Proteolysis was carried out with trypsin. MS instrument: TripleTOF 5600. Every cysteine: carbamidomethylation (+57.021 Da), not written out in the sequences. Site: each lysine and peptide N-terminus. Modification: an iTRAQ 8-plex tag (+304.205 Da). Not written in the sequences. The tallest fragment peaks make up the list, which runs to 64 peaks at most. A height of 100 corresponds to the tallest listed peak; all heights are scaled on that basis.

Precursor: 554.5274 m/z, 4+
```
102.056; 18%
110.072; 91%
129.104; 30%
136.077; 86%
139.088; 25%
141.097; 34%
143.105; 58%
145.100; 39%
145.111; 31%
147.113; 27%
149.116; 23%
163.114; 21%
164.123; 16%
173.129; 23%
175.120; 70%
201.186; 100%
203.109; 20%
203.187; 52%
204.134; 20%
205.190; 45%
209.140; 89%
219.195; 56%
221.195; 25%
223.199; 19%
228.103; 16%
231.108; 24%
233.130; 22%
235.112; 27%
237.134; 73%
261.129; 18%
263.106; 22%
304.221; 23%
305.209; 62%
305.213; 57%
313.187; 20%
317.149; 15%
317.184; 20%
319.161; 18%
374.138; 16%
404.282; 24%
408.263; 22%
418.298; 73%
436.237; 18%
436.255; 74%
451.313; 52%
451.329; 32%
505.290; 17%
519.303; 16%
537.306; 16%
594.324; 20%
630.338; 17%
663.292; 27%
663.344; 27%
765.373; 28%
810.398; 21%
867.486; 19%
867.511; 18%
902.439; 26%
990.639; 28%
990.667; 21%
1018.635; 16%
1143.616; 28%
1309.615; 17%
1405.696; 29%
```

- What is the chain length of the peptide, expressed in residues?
  13 residues.

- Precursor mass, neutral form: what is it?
  In daltons, 2214.080, from (m/z − 1.00728) × 4.

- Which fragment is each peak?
  175.120 y1+, 867.511 y4+, 1143.616 y6+, 436.255 b1+, 537.306 b2+, 594.324 b3+, 810.398 b5+, 663.344 b4-H2O+, 408.263 a1+, 102.056 E immonium, 305.213 intact tag

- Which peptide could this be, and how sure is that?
  MTGSEFDFEEMKR
Probability correct: 99%

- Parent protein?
  Rab GDP dissociation inhibitor (GDI2, A0ABI7Y7N5), residues 424 to 436.

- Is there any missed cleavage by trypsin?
  Yes, 1; the enzyme did not cut after K12.

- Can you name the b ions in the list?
  b1, b2, b3 and b5.

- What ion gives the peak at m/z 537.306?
  It is b2+ at m/z 537.306: the first 2 residues (MT), charge 1+.